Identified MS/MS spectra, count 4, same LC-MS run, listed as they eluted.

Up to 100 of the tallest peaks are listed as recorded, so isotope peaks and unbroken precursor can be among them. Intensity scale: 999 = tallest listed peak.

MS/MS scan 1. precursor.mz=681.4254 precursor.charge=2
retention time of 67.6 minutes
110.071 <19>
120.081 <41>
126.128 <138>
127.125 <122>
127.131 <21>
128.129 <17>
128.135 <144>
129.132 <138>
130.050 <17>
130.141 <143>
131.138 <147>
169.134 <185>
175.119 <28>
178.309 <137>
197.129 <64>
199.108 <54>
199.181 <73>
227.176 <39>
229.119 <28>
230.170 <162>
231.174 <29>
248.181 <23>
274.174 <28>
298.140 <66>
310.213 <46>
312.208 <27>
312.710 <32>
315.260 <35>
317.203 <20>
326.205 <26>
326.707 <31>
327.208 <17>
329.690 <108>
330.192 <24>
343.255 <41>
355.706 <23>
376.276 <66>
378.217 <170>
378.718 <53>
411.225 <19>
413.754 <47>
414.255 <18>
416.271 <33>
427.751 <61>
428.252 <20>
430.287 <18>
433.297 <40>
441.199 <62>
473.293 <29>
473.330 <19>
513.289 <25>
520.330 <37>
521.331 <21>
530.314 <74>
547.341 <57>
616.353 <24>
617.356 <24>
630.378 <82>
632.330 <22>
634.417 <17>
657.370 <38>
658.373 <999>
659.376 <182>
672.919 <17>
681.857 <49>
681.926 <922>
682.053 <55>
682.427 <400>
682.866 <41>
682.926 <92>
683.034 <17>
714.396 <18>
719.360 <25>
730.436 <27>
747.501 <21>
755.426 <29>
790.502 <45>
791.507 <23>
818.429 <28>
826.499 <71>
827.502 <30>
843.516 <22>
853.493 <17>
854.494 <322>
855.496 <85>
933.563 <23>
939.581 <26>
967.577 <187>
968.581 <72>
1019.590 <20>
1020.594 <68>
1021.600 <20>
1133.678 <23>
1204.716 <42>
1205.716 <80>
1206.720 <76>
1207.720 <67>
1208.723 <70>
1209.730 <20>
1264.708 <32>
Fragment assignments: 376.276 y1 +K[TMT6plex], 433.297 y2 +G, 520.330 y3 +S, 1019.590 y8, 343.255 b1 +[TMT6plex]-I, 430.287 b2 +S, 616.353 b4 +GE, 416.271 y2-NH3, 315.260 a1, 230.170 whole tag, 126.128 reporter, 127.125 reporter, 127.131 reporter, 128.129 reporter, 128.135 reporter, 129.132 reporter, 130.141 reporter, 131.138 reporter, 231.174 whole tag iso1, 521.331 y3 iso1
Leading candidate: [TMT6plex]-ISGELLSGK[TMT6plex]
ID confidence: probable
Formula: C55[13C]8H110N12[15N]2O18; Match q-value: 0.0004; Neutral mass: 1360.836 Da; Order not fixed by the main ion series: G3-E4

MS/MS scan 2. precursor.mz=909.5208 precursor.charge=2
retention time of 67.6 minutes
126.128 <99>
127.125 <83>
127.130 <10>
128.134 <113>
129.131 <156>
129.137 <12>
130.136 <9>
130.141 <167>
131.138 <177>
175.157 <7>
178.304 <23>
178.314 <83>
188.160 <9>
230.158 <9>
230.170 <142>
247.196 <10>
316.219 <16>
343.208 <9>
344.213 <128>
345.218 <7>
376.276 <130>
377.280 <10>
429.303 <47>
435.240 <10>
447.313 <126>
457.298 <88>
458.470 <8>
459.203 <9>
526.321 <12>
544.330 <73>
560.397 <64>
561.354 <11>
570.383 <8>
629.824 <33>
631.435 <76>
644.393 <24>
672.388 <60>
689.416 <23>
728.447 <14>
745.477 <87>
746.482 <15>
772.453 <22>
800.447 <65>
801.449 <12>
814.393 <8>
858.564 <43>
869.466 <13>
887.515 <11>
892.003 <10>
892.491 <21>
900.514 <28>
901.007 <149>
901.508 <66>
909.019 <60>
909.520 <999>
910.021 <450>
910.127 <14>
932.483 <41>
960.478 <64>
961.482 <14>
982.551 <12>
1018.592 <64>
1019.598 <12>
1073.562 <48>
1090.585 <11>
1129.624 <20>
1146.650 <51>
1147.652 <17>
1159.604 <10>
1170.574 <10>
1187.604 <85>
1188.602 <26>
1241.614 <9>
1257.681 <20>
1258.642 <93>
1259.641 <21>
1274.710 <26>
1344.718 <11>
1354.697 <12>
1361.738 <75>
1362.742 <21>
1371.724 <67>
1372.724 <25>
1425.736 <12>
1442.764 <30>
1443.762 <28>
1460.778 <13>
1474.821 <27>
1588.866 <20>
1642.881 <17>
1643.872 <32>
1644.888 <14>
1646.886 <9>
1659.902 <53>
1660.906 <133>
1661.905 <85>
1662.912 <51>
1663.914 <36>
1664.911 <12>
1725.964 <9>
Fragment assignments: 376.276 y1 +K[TMT6plex], 447.313 y2 +A, 560.397 y3 +L, 631.435 y4 +A, 745.477 y5 +N, 858.564 y6 +L, 1018.592 y7 +C[Carbamidomethyl], 1146.650 y8 +Q, 1274.710 y9 +Q, 1361.738 y10 +S, 1474.821 y11 +L, 344.213 b1 +[TMT6plex]-N, 457.298 b2 +L, 544.330 b3 +S, 672.388 b4 +Q, 800.447 b5 +Q, 960.478 b6 +C[Carbamidomethyl], 1073.562 b7 +L, 1187.604 b8 +N, 1258.642 b9 +A, 1371.724 b10 +L, 1442.764 b11 +A, 728.447 y5-NH3, 1129.624 y8-NH3, 1257.681 y9-NH3, 1344.718 y10-NH3, 526.321 b3-H2O, 1170.574 b8-NH3, 1241.614 b9-NH3, 1354.697 b10-NH3, 1425.736 b11-NH3, 316.219 a1, 429.303 a2, 644.393 a4, 772.453 a5, 932.483 a6, 1159.604 a8, 900.514 prec-H2O 2+, 901.007 prec-NH3 2+, 909.520 prec 2+, 459.203 internal C[Carbamidomethyl]LNA, 230.170 whole tag, 126.128 reporter, 127.125 reporter, 127.130 reporter, 128.134 reporter, 129.131 reporter, 129.137 reporter, 130.136 reporter, 130.141 reporter, 131.138 reporter, 345.218 b1 iso1, 377.280 y1 iso1, 746.482 y5 iso1, 801.449 b5 iso1, 901.508 prec-NH3 2+ iso1, 910.021 prec 2+ iso1, 961.482 b6 iso1, 1019.598 y7 iso1, 1147.652 y8 iso1, 1188.602 b8 iso1, 1259.641 b9 iso1, 1362.742 y10 iso1, 1372.724 b10 iso1, 1443.762 b11 iso1
Leading candidate: [TMT6plex]-NLSQQC[Carbamidomethyl]LNALAK[TMT6plex]
ID confidence: confident
Formula: C72[13C]8H138N20[15N]2O23S; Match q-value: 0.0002; Neutral mass: 1817.027 Da; Order not fixed by the main ion series: none

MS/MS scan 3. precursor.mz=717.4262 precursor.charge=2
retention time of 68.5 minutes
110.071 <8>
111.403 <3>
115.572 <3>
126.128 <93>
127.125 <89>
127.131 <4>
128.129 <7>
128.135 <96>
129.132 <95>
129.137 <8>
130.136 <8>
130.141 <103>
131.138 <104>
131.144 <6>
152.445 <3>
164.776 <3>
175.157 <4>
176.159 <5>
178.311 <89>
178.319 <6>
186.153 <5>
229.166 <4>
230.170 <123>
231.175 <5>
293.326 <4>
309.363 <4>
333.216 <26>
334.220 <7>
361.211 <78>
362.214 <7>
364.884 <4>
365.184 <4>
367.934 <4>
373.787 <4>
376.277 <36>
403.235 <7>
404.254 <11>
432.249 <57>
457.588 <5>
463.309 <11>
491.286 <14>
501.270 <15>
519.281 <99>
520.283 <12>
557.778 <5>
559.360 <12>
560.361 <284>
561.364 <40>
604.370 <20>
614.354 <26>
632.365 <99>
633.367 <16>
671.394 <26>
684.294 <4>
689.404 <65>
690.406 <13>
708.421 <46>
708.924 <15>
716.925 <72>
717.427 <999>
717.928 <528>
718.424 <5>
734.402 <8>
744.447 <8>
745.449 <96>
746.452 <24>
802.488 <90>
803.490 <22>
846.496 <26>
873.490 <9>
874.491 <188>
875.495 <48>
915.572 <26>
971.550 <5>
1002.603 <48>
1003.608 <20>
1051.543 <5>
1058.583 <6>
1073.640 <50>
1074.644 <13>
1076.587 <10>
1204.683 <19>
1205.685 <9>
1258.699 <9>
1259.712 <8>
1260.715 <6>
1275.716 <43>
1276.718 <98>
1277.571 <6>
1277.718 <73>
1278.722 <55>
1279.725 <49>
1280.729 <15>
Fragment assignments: 376.277 y1 +K[TMT6plex], 463.309 y2 +S, 560.361 y3 +P, 689.404 y4 +E, 802.488 y5 +L, 915.572 y6 +I, 1002.603 y7 +S, 1073.640 y8 +A, 361.211 b1 +[TMT6plex]-M, 432.249 b2 +A, 519.281 b3 +S, 632.365 b4 +I, 745.449 b5 +L, 874.491 b6 +E, 971.550 b7 +P, 1058.583 b8 +S, 671.394 y4-H2O, 501.270 b3-H2O, 614.354 b4-H2O, 333.216 a1, 404.254 a2, 491.286 a3, 604.370 a4, 846.496 a6, 708.421 prec-H2O 2+, 717.427 prec 2+, 230.170 whole tag, 126.128 reporter, 127.125 reporter, 127.131 reporter, 128.129 reporter, 128.135 reporter, 129.132 reporter, 129.137 reporter, 130.136 reporter, 130.141 reporter, 131.138 reporter, 131.144 reporter, 231.175 whole tag iso1, 334.220 a1 iso1, 362.214 b1 iso1, 520.283 b3 iso1, 561.364 y3 iso1, 633.367 b4 iso1, 690.406 y4 iso1, 708.924 prec-H2O 2+ iso1, 717.928 prec 2+ iso1, 718.424 prec 2+ iso2, 746.452 b5 iso1, 803.490 y5 iso1, 875.495 b6 iso1, 1003.608 y7 iso1, 1074.644 y8 iso1
Leading candidate: [TMT6plex]-MASILEPSK[TMT6plex]
ID confidence: confident
Formula: C58[13C]8H114N12[15N]2O18S; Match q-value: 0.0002; Neutral mass: 1432.838 Da; Order not fixed by the main ion series: none

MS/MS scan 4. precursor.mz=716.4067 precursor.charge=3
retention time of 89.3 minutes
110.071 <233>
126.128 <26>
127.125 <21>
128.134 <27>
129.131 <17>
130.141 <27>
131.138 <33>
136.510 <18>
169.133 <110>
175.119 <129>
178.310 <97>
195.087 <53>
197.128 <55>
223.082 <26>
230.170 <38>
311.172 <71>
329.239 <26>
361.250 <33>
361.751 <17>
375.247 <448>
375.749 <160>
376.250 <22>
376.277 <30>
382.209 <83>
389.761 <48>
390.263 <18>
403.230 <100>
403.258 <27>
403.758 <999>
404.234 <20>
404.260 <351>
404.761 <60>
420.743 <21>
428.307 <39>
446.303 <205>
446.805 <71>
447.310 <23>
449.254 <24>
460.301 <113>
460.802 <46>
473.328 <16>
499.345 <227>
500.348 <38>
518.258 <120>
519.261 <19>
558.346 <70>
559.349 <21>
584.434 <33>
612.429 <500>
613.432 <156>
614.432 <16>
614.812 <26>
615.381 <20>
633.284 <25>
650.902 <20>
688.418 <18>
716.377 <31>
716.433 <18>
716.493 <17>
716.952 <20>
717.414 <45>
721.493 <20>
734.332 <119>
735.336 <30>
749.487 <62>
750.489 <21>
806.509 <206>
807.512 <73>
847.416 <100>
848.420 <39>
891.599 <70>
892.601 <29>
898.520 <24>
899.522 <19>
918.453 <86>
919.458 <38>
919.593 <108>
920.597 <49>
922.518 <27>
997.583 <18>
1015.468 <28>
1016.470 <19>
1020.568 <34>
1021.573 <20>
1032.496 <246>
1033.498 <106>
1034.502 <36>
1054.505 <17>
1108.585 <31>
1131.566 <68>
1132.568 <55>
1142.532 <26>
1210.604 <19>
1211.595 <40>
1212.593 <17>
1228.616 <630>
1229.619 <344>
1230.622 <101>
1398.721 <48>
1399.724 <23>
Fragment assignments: 175.119 y1 +R, 403.230 y3 +ID, 518.258 y4 +D, 633.284 y5 +D, 734.332 y6 +T, 847.416 y7 +I, 918.453 y8 +A, 1032.496 y9 +N, 1131.566 y10 +V, 1228.616 y11 +P, 614.812 y11 2+, 1398.721 y13 +GI, 329.239 b1 +[TMT6plex]-V, 428.307 b2 +V, 499.345 b3 +A, 612.429 b4 +L, 749.487 b5 +H, 375.247 b5 2+, 806.509 b6 +G, 403.758 b6 2+, 919.593 b7 +I, 460.301 b7 2+, 615.381 b10 2+ +PVN, 650.902 b11 2+ +A, 1015.468 y9-NH3, 1210.604 y11-H2O, 1211.595 y11-NH3, 584.434 a4, 721.493 a5, 891.599 a7, 169.133 internal PV-CO, 195.087 internal HG, 197.128 internal PV, 311.172 internal PVN, 382.209 internal PVNA, 110.071 imm(H), 230.170 whole tag, 126.128 reporter, 127.125 reporter, 128.134 reporter, 129.131 reporter, 130.141 reporter, 131.138 reporter, 375.749 b5 2+ iso1, 376.250 b5 2+ iso2, 404.234 y3 iso1, 404.260 b6 2+ iso1, 404.761 b6 2+ iso2, 460.802 b7 2+ iso1, 500.348 b3 iso1, 519.261 y4 iso1, 613.432 b4 iso1, 614.432 b4 iso2, 735.336 y6 iso1, 750.489 b5 iso1, 807.512 b6 iso1, 848.420 y7 iso1, 892.601 a7 iso1, 919.458 y8 iso1, 920.597 b7 iso1, 1016.470 y9-NH3 iso1, 1033.498 y9 iso1, 1034.502 y9 iso2, 1132.568 y10 iso1, 1212.593 y11-NH3 iso1, 1229.619 y11 iso1, 1230.622 y11 iso2, 1399.724 y13 iso1
Leading candidate: [TMT6plex]-VVALHGIPVNAITDDIDR
ID confidence: confident
Formula: C92[13C]4H160N25[15N]O29; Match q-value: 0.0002; Neutral mass: 2146.198 Da; Order not fixed by the main ion series: I16-D17

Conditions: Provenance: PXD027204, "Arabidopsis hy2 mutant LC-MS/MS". Source organism: Arabidopsis thaliana. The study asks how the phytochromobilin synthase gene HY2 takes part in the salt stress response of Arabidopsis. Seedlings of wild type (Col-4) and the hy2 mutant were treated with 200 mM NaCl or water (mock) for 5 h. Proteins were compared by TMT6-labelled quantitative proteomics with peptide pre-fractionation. Experimental condition: strain: Col-4; material: seedlings; genotype: wild type; medium: half-strength Murashige and Skoog, 1% sucrose, agar; fraction: 5. The proteins were cleaved with trypsin. Spectra were acquired by HCD fragmentation; the instrument was Orbitrap Fusion Lumos.